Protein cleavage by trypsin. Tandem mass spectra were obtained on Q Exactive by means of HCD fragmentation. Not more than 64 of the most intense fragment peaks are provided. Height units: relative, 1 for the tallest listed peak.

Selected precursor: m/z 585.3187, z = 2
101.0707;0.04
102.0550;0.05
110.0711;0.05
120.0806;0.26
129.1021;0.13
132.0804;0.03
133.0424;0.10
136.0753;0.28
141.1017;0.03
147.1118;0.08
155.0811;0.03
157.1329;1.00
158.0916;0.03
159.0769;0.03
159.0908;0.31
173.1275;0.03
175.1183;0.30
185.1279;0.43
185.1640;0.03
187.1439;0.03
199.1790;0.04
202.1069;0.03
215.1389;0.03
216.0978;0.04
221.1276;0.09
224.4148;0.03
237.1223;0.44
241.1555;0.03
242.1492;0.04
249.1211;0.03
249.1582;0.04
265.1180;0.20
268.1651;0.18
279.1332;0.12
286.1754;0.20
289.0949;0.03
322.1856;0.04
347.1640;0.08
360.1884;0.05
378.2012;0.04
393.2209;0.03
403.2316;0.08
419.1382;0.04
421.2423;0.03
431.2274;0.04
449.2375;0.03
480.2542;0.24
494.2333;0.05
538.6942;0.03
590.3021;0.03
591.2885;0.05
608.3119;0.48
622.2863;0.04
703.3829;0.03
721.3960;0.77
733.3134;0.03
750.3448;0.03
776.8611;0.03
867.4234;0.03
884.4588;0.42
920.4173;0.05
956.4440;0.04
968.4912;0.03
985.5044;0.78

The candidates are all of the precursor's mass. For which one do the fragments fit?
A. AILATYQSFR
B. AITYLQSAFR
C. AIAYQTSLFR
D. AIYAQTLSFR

B, peptide AITYLQSAFR. Ion types: b and y; matched: 4 for A, 11 for B, 4 for C and 4 for D.

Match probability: 99%
Interpreted peaks: 101.0707 is immonium Q, 120.0806 is immonium F, 136.0753 is immonium Y, 157.1329 is a(2), 158.0916 is y(1)-NH3, 159.0769 is int SA, 175.1183 is y(1), 185.1279 is b(2), 187.1439 is int IT-CO, 215.1389 is int IT, 216.0978 is int QS, 237.1223 is int TY-CO, 242.1492 is int LQ, 265.1180 is int TY, 268.1651 is b(3)-H2O, 286.1754 is b(3), 322.1856 is y(2), 360.1884 is int ITY-H2O, 378.2012 is int ITY, 393.2209 is y(3), 421.2423 is a(4), 431.2274 is b(4)-H2O, 449.2375 is b(4), 480.2542 is y(4), 590.3021 is y(5)-H2O, 591.2885 is y(5)-NH3, 608.3119 is y(5), 703.3829 is y(6)-H2O, 721.3960 is y(6), 884.4588 is y(7), 985.5044 is y(8)